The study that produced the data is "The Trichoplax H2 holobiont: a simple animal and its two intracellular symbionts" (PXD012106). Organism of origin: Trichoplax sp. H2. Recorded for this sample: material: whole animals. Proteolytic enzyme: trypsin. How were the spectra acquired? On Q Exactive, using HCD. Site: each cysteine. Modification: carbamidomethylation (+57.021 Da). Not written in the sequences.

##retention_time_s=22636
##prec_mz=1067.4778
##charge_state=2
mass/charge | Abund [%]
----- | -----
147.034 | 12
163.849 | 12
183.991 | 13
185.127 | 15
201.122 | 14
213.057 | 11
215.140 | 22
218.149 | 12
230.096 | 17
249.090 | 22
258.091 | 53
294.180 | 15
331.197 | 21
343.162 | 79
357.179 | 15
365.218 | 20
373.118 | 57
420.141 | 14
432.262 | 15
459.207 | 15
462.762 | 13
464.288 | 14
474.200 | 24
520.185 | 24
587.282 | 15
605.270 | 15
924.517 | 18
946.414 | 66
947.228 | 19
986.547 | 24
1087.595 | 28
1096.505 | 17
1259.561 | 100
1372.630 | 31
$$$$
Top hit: EIPCDFLYEDDLCVAFK (good)
Monoisotopic mass: 2132.9435 Da | Precursor error: -1.1 ppm | Backbone bonds with an ion: 7 of 16 | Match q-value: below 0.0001 | Protein: HIT domain-containing protein (TRIADDRAFT_35755, B3RU19) | Precursor neutral mass: 2132.941 Da
Peak identities: 294.180 [y(2)]; 365.218 [y(3)]; 464.288 [y(4)]; 1096.505 [y(9)]; 1259.561 [y(10)]; 1372.630 [y(11)]; 946.414 [y(15)++]; 215.140 [a(2)]; 373.118 [int PCD]; 520.185 [int PCDF]